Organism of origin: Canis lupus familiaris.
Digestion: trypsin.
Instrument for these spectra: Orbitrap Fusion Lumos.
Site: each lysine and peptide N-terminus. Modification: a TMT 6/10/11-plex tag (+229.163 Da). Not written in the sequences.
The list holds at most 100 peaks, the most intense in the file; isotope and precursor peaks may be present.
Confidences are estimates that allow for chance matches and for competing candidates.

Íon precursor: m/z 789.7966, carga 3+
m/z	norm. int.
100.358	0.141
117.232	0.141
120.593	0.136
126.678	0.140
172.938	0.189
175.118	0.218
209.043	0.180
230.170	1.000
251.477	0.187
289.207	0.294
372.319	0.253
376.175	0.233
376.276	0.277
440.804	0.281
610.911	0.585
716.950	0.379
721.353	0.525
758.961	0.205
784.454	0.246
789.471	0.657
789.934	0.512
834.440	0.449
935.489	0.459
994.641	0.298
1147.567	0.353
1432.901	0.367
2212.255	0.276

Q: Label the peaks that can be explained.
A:
376.276 y1+
440.804 y3++
994.641 y4+
610.911 y6++
1432.901 y8+
716.950 y8++
721.353 b5+
834.440 b6+
935.489 b7+
1147.567 b9+
758.961 y9-NH3++
289.207 a1+
230.170 tag ion

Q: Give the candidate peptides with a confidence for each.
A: STESSLTPDLLNFKK
Estimated confidence: 99%

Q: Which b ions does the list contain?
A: b5, b6, b7 and b9.

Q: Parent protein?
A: Myosin phosphatase Rho-interacting protein (MPRIP, A0A8I3PTW3), residues 492 to 506; it is shared, with other genes numbering 13.

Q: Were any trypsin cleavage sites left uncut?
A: 1 found, after K14.

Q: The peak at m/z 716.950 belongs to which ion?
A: Identity of m/z 716.950: y8++ - the last 8 residues (PDLLNFKK), charge 2+.